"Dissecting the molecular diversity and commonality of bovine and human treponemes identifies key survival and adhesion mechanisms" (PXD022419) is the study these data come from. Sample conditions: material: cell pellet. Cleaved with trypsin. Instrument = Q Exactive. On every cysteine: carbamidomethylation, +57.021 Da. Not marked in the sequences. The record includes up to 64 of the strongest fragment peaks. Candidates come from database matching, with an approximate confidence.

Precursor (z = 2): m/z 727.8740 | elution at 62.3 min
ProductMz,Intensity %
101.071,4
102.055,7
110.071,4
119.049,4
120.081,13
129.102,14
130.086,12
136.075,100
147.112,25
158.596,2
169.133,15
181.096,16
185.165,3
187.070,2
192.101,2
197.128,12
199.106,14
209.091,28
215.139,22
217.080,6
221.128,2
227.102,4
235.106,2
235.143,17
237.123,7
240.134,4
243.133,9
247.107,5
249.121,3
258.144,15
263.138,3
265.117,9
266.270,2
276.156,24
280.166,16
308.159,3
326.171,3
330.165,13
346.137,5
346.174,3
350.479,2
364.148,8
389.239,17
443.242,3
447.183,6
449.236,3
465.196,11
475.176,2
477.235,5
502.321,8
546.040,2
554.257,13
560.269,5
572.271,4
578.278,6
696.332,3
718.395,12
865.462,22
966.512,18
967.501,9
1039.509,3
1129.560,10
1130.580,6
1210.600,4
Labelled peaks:
  147.112 y1
  276.156 y2
  389.239 y3
  502.321 y4
  718.395 y6
  865.462 y7
  966.512 y8
  1129.560 y9
  227.102 b2
  326.171 b3
  129.102 y1-H2O
  130.086 y1-NH3
  258.144 y2-H2O
  209.091 b2-H2O
  308.159 b3-H2O
  572.271 b5-H2O
  102.055 a1
  199.106 a2
  169.133 internal PV-CO
  197.128 internal PV
  215.139 internal EI-CO
  217.080 internal SE
  221.128 internal TF-CO
  235.106 internal FS
  235.143 internal VY-CO
  237.123 internal YT-CO
  243.133 internal EI
  247.107 internal YT-H2O
  249.121 internal TF
  263.138 internal VY
  265.117 internal YT
  330.165 internal SEI
  346.137 internal FSE-H2O
  364.148 internal FSE
  465.196 internal TFSE
  477.235 internal FSEI
  120.081 imm F
  136.075 imm Y
Sequences that fit:
  EPVYTFSEIIEK 99%
Monoisotopic mass: 1453.7341 Da; Error: -0.4 ppm; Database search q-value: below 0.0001; Protein match: SSD domain-containing protein (HMPREF9195_00401, A0AA87NNA2); Residues: 609-620; Measured neutral mass: 1453.733 Da; Residues whose order the peaks leave open: E1-P2, S7-E8